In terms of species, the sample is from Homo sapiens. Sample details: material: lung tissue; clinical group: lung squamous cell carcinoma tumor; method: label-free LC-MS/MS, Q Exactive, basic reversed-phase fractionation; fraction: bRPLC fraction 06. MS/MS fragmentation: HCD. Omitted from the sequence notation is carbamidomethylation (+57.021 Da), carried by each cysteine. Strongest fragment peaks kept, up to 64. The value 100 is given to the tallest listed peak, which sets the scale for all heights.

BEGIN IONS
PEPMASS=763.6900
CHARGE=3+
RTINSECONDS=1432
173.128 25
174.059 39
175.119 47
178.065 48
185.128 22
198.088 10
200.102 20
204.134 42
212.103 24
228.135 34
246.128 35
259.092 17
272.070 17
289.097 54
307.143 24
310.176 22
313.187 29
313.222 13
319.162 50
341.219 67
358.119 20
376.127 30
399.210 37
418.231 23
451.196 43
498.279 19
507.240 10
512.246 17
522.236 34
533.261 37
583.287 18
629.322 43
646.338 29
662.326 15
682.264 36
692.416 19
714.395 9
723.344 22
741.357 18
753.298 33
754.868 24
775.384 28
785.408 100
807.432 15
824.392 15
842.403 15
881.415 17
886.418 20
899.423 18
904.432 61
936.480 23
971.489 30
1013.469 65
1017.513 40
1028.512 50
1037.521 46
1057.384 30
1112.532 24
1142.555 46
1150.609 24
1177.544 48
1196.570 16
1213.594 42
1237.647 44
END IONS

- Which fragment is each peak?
  204.134: y2 +GK
319.162: y3 +D
418.231: y4 +V
533.261: y5 +D
646.338: y6 +I
775.384: y7 +E
904.432: y8 +E
1017.513: y9 +I
1177.544: y10 +C
512.246: b5
583.287: b6 +A
741.357: b8 +SA
842.403: b9 +T
899.423: b10 +G
1013.469: b11 +N
507.240: b11 2+
1112.532: b12 +V
629.322: y6-NH3
886.418: y8-H2O
723.344: b8-H2O
824.392: b9-H2O
881.415: b10-H2O
173.128: a2

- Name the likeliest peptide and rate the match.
  SISHSASATGNVCIEEIDVDGK 0.90

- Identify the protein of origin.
  Lamin-B1 (LMNB1, P20700), residues 431 to 452.

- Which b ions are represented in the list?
  b5, b6, b8, b9, b10, b11 and b12.

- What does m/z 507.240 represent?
  The ion at m/z 507.240 is b11 2+, corresponding to the first 11 residues (SISHSASATGN), charge 2+.